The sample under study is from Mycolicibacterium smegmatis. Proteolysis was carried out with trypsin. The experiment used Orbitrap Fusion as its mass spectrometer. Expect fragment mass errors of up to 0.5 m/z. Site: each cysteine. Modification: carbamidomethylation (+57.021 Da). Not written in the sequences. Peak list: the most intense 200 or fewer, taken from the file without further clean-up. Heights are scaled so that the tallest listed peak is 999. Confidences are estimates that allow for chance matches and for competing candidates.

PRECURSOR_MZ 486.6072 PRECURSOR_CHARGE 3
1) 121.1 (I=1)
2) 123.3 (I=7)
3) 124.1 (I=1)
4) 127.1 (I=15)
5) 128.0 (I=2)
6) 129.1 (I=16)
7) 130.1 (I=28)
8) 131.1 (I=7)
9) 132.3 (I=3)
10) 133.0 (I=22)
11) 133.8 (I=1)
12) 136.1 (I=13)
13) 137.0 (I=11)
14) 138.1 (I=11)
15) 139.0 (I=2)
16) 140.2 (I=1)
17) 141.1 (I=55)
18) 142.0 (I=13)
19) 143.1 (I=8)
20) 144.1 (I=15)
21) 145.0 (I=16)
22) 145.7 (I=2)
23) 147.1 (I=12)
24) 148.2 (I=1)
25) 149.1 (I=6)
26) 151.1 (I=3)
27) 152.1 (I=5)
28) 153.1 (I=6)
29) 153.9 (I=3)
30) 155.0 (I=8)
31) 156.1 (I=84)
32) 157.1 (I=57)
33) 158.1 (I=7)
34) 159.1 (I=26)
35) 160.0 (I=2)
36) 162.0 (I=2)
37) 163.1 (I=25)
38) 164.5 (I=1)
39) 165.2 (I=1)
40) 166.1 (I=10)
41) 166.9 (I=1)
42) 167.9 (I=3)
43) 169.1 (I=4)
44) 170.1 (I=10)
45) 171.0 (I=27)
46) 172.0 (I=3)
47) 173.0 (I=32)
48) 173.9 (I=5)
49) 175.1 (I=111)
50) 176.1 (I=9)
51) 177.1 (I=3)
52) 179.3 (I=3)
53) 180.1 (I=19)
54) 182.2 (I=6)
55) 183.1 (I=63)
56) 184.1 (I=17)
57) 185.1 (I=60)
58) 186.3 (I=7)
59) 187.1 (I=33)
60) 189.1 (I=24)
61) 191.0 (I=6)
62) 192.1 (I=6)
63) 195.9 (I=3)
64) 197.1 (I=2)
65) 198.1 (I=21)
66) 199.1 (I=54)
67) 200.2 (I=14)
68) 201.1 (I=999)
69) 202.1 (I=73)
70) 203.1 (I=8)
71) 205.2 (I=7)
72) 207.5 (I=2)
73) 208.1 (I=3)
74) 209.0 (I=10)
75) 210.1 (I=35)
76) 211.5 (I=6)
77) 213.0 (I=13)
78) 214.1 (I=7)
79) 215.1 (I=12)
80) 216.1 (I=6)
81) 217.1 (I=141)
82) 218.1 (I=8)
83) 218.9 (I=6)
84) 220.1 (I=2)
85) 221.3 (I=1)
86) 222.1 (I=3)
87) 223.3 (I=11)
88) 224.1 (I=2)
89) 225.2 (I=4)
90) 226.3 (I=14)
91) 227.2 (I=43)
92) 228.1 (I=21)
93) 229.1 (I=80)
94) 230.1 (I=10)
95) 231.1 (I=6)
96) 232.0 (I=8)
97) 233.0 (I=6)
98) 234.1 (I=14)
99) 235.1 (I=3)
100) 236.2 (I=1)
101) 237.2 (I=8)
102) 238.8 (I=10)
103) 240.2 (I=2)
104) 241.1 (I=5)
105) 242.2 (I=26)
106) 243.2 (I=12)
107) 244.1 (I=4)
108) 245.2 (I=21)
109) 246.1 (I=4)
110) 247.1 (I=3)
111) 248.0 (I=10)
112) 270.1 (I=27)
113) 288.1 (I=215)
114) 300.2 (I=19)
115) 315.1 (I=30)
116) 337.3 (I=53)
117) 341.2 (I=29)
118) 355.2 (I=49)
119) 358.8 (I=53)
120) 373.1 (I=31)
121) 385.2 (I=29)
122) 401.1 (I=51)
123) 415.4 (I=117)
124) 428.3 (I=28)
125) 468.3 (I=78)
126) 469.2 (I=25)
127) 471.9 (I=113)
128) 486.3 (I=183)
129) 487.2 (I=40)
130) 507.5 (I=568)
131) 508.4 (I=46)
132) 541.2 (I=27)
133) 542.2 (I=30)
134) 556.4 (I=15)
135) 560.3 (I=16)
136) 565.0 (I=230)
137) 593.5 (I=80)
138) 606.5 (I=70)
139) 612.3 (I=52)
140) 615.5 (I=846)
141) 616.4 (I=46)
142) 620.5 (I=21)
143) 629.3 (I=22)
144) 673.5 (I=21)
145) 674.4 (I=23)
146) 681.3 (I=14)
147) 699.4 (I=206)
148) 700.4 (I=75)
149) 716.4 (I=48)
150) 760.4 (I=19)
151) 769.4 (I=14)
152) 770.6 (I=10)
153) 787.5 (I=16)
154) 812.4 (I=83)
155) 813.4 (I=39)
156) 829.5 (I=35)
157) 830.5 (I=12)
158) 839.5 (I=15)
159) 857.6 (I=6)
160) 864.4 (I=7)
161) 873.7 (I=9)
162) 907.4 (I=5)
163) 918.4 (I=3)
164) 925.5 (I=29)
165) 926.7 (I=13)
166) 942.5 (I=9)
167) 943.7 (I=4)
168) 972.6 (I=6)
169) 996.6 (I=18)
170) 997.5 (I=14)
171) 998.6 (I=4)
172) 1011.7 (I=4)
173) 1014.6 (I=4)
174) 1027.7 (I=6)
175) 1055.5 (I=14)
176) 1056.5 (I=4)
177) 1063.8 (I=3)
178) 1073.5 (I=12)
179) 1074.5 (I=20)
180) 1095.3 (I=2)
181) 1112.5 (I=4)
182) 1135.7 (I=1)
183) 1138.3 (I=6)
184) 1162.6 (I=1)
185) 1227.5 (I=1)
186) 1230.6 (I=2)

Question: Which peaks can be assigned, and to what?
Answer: y1 at 175.1, y6 at 716.4, y6²⁺ at 358.8, y8²⁺ at 471.9, y10²⁺ at 565.0, y11²⁺ at 615.5, b2 at 229.1, y6-NH3 at 699.4, y7-NH3 at 812.4, a2 at 201.1, y7²⁺ or b8²⁺ at 415.4, y9²⁺ or b10²⁺ at 507.5, y6-NH3 isotope at 700.4, y7-NH3 isotope at 813.4

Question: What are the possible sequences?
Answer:
* DITDALLSALNRR (very high, 99%)

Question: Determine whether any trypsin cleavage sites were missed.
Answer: Missed cleavage count: 1; located after R12.